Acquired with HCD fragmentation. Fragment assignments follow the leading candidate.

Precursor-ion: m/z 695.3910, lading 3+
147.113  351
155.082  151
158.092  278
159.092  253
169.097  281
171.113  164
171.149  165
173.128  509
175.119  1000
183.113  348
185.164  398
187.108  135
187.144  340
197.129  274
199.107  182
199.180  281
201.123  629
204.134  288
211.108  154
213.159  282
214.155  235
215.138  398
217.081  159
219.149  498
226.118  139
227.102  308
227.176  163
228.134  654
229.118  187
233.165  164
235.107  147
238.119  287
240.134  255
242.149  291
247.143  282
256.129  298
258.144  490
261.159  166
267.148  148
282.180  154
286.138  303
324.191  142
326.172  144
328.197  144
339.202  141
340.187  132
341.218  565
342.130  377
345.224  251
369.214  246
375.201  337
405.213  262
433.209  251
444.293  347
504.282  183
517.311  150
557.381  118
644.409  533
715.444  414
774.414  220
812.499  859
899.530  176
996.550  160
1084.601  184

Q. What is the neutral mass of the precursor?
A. (m/z − 1.00728) × 3 = 2083.151 Da.

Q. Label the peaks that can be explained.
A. y1-NH3 158.092, y1 175.119, SPA-H2O internal 238.119, SPA internal 256.129, a3 258.144, b3 286.138, y3-NH3 328.197, VQL internal 341.218, y3 345.224, PASL internal 369.214, FVQ internal 375.201, a4 405.213, b4 433.209, y4 444.293, y5 557.381, y6 644.409, y7 715.444, y8 812.499, y9 899.530, y10-NH3 996.550, y11 1084.601

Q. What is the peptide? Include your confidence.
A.
  N[Deamidated]GIFVQLVQANSPASLVGLR (prob. 98%)